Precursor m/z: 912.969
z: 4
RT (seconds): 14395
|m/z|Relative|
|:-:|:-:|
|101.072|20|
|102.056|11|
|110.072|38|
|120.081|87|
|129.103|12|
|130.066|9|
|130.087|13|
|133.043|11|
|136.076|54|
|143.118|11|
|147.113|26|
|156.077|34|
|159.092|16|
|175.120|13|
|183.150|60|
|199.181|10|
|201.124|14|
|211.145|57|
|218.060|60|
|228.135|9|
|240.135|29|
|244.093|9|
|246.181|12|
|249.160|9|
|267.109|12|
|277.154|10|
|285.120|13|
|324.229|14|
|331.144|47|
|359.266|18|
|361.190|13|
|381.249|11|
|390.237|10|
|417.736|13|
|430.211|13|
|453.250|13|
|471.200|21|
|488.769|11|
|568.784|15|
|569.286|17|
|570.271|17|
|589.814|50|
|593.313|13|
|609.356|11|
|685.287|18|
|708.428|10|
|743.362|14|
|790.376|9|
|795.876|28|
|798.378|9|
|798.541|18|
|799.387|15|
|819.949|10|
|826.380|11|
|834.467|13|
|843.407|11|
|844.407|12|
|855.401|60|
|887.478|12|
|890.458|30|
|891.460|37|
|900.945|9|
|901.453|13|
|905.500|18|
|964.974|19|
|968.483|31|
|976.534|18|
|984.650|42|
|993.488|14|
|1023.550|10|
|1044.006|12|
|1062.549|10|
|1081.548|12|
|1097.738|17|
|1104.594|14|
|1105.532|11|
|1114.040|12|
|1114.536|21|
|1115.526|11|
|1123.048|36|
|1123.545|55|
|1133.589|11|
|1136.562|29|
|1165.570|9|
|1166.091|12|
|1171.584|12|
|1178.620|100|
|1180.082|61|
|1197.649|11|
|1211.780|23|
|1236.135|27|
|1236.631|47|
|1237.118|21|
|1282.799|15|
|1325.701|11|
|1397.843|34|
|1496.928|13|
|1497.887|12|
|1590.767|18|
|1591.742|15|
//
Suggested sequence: ERGHLQIAAC[Carbamidomethyl]PNQDPLQGTTGLIPLLGIDVWEH 99%
Share of listed intensity explained: 46%; Backbone bonds with an ion: 22 of 32; Protein match: Superoxide dismutase [Mn], mitochondrial (SOD2, P04179); Position in protein: 155-187; Measured neutral mass: 3647.847 Da
Ion assignments: 101.072 = Imm-Q, 102.056 = a1, 110.072 = Imm-H, 133.043 = Imm-C(cam), 156.077 = y1, 159.092 = Imm-W, 267.109 = y2-H2O, 285.120 = y2, 324.229 = internal-LIP, 361.190 = b6++, 381.249 = internal-GLIP, 417.736 = b7++, 453.250 = b8++, 471.200 = y3, 488.769 = b9++, 568.784 = b10++, 569.286 = b10++ iso1, 570.271 = y4, 589.814 = y10++, 593.313 = b5, 685.287 = y5, 795.876 = b14++, 798.378 = y6, 834.467 = b7, 844.407 = b15++, 855.401 = y7, 887.478 = b8-H2O, 900.945 = b16++, 901.453 = b16++ iso1, 905.500 = b8, 964.974 = b17++, 968.483 = y8, 976.534 = b9, 993.488 = b18++, 1044.006 = b19++, 1114.040 = b21-H2O++, 1114.536 = b21-NH3++, 1123.048 = b21++, 1123.545 = b21++ iso1, 1136.562 = b10, 1178.620 = y10, 1236.135 = b23++, 1236.631 = b23++ iso1, 1590.767 = b14

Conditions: Derived from Homo sapiens. Experimental condition: material: cells; extract: HLA class I bound peptides (immunoprecipitation); fraction: SCX fraction 3. The fragments were produced by HCD.